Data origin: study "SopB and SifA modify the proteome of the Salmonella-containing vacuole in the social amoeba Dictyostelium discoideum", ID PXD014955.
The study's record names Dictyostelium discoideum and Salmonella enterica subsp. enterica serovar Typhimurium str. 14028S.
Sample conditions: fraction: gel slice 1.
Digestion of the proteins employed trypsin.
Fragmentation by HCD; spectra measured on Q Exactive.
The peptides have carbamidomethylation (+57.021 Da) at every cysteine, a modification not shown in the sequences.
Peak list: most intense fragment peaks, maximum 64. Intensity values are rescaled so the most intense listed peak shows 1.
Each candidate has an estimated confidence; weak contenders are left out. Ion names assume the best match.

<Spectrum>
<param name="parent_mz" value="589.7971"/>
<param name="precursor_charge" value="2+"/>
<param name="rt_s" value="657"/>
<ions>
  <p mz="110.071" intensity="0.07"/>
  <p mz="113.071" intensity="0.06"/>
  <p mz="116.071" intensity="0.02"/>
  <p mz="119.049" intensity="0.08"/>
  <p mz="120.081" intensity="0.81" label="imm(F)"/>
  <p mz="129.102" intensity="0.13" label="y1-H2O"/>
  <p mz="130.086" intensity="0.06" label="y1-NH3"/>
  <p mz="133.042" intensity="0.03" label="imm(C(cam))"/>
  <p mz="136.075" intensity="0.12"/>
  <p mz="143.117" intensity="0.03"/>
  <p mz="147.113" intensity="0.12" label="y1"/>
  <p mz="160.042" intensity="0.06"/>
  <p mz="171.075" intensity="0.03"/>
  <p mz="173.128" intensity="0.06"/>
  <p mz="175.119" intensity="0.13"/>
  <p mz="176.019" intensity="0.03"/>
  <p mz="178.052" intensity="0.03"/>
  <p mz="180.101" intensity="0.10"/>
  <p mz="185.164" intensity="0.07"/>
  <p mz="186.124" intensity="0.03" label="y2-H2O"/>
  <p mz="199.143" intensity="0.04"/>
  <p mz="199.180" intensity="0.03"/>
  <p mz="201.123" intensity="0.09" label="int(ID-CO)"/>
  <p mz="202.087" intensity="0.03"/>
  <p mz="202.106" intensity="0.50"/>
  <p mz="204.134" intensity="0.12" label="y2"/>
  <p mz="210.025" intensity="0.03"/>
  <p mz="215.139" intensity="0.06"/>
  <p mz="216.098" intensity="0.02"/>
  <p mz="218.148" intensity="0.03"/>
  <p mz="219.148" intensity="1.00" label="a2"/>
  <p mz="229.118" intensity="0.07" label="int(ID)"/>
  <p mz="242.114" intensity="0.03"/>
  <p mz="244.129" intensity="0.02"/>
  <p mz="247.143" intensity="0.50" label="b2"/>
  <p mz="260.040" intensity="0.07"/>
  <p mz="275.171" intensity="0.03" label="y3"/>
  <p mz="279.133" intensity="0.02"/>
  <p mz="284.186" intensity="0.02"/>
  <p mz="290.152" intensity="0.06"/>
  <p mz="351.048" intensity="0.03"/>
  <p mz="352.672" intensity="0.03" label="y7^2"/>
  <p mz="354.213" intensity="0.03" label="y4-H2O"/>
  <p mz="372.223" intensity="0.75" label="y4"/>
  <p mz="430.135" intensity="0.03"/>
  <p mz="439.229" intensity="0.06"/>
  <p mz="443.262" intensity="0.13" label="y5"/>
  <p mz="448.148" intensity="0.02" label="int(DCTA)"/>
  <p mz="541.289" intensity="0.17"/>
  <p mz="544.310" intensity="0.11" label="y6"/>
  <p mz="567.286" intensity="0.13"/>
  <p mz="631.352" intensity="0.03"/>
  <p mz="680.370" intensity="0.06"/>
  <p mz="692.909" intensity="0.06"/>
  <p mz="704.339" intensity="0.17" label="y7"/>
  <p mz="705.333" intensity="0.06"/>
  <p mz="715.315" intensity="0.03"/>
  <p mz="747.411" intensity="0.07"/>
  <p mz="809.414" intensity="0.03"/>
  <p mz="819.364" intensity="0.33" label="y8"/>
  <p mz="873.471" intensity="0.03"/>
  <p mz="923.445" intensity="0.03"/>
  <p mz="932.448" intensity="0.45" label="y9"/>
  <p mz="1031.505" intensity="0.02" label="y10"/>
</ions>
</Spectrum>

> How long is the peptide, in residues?
11 residues long.

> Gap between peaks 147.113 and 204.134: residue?
They sit 57.021 apart, and that matches glycine (G) (residue mass 57.021).

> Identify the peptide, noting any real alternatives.
FVIDCTAPAGK
Match probability: 99%
Other contenders: -

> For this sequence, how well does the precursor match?
Referenced to the computed m/z of 589.7973, the error is -0.4 ppm.

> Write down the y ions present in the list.
y1, y2, y3, y4, y5, y6, y7, y8, y9 and y10.